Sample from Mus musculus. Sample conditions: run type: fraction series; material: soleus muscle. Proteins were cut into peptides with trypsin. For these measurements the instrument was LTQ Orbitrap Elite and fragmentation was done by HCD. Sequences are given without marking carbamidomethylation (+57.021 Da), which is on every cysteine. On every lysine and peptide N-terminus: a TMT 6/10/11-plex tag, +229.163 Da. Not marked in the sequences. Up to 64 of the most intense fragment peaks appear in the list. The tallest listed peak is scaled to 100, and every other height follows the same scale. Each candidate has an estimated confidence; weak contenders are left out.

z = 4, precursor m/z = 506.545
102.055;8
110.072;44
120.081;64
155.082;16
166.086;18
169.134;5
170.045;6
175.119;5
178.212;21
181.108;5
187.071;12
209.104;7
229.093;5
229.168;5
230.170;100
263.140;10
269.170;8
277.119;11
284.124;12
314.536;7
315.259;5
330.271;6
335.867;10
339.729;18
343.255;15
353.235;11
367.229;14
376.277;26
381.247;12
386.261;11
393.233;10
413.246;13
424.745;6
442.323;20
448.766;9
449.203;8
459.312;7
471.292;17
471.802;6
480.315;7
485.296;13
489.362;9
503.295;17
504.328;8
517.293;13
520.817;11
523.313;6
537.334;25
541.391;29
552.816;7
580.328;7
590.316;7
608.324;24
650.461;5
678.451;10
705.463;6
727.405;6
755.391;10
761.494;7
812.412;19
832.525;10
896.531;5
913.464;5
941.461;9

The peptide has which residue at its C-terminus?
F, that is, phenylalanine.

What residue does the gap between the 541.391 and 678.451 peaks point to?
gap=137.060; residue=histidine (H); residue mass=137.059

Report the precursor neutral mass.
The expression (m/z − 1.00728) × 4 evaluates to 2022.151 Da.

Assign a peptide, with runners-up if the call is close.
IVVHM(+15.99)AHALKPGEF (prob. 0.99)

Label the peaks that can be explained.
{"230.170": "tag ion", "120.081": "immonium F", "110.072": "immonium H", "541.391": "b3", "442.323": "b2", "166.086": "y1", "339.729": "b4 2+", "343.255": "b1", "517.293": "b7 2+", "413.246": "b5 2+", "284.124": "PGE internal", "277.119": "y2-H2O", "678.451": "b4", "832.525": "b6-CH4SO", "448.766": "b6 2+", "449.203": "y4", "102.055": "immonium E", "552.816": "b8 2+", "896.531": "b6", "315.259": "a1"}